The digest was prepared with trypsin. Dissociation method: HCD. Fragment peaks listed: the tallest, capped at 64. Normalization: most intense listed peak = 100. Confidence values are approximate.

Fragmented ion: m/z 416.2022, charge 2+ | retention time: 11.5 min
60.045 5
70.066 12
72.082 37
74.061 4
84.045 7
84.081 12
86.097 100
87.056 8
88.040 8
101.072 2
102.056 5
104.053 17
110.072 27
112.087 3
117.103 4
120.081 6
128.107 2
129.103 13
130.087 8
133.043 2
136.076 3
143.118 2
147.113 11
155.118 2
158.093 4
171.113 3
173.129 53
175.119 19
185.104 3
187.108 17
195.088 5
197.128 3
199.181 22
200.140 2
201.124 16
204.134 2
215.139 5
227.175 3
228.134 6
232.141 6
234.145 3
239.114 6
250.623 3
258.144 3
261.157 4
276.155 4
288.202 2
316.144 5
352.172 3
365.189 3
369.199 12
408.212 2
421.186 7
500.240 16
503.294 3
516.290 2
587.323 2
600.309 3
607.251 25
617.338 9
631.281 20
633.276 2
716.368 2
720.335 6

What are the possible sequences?
SLMMHGR (prob. 0.98)

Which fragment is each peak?
175.119: y1 | 232.141: y2 | 369.199: y3 | 500.240: y4 | 250.623: y4(2+) | 631.281: y5 | 316.144: y5(2+) | 201.124: b2 | 158.093: y1-17 | 352.172: y3-17 | 60.045: a1 | 173.129: a2 | 195.088: internal-HG | 86.097: imm L/I | 104.053: imm M | 110.072: imm H | 112.087: imm R-17

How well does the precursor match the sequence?
The theoretical value, m/z 416.2018, yields a relative error of +0.9 ppm.

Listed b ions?
b2.

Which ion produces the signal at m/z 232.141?
m/z 232.141 is labelled y2, which refers to the last 2 residues (GR), charge 1+.